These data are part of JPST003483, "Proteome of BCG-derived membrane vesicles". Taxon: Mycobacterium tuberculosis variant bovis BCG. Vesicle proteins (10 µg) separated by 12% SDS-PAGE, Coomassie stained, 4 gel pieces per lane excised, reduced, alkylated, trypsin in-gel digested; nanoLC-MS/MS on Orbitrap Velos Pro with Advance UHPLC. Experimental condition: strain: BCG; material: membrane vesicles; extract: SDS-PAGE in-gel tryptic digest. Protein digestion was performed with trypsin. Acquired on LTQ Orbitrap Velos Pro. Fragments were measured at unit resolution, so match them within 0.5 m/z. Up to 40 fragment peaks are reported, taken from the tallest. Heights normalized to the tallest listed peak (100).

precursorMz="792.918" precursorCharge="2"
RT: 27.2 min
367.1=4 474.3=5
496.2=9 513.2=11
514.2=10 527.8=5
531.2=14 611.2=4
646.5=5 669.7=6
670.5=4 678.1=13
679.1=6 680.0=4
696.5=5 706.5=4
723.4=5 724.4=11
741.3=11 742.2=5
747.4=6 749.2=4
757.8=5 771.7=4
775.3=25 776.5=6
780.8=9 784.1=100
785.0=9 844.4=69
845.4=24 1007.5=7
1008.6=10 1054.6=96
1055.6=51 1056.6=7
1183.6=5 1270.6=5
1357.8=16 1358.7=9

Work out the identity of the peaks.
y4 474.3; b5-H2O 513.2; y10 2+ 527.8; b5 531.2; b6-NH3 611.2; y6 646.5; b7-H2O 723.4; b7-NH3 724.4; b7 741.3; b7 iso1 742.2; y7 747.4; p-H2O 2+ 784.1; y8 844.4; y8 iso1 845.4; y10 1054.6; y10 iso1 1055.6; y11 1183.6; y12 1270.6; y13 1357.8; y13 iso1 1358.7

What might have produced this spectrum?
QVSSEPLPTGDVTVR
Match probability: 99%

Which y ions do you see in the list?
y4, y6, y7, y8, y10, y11, y12 and y13.

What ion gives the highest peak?
m/z 784.1 is labelled p-H2O 2+, which refers to the whole peptide after loss of water.

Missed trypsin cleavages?
Missed cleavages: none.

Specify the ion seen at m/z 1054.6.
The annotation at m/z 1054.6 is y10, which stands for the last 10 residues (PLPTGDVTVR), charge 1+.